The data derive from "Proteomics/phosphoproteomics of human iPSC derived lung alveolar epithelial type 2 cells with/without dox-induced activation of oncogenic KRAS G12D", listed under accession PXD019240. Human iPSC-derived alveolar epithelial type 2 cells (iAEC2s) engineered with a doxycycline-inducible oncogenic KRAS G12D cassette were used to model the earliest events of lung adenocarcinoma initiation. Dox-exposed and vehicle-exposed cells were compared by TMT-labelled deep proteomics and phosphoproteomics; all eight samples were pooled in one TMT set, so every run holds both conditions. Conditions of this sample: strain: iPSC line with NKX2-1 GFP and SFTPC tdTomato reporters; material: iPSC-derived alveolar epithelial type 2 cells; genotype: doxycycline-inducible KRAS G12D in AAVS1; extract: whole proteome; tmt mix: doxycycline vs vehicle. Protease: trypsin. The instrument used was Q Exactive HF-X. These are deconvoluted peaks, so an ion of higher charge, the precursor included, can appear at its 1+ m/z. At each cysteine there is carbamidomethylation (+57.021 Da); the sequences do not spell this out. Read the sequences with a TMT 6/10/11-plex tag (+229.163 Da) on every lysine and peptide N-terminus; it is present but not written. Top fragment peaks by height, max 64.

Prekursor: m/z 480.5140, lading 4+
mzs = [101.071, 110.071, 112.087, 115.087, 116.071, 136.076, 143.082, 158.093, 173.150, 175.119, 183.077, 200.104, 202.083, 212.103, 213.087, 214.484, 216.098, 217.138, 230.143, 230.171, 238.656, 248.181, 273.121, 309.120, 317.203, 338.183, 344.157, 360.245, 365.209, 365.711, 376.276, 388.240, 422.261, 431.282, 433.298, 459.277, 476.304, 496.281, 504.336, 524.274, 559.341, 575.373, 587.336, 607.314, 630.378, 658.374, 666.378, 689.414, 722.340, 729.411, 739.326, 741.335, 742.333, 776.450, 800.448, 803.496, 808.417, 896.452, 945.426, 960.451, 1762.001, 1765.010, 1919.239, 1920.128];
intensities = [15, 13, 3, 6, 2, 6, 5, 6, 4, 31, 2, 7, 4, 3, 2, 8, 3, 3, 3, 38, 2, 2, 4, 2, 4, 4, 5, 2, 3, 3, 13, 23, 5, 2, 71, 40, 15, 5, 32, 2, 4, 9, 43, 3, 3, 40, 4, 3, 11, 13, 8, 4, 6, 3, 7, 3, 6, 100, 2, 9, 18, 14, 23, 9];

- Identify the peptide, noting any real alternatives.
  1. SAAQAAAQTNSNAAGK (confident)

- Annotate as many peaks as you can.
  101.071 → Q immonium
115.087 → internal AA-CO
143.082 → internal AA
200.104 → internal AQ
202.083 → internal NS
216.098 → internal TN
230.171 → whole tag
273.121 → internal SNA
317.203 → b1
344.157 → internal QTN
360.245 → a2
376.276 → y1
388.240 → b2
431.282 → a3
433.298 → y2
459.277 → b3
504.336 → y3
559.341 → a4
575.373 → y4
587.336 → b4
630.378 → a5
658.374 → b5
689.414 → y5
729.411 → b6
776.450 → y6
800.448 → b7

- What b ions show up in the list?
  b1, b2, b3, b4, b5, b6 and b7.

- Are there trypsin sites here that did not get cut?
  The peptide contains none.

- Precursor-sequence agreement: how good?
  The theoretical m/z is 480.5141, which gives an error of -0.3 ppm.

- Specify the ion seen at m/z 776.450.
  m/z 776.450: y6, the last 6 residues (SNAAGK), charge 1+.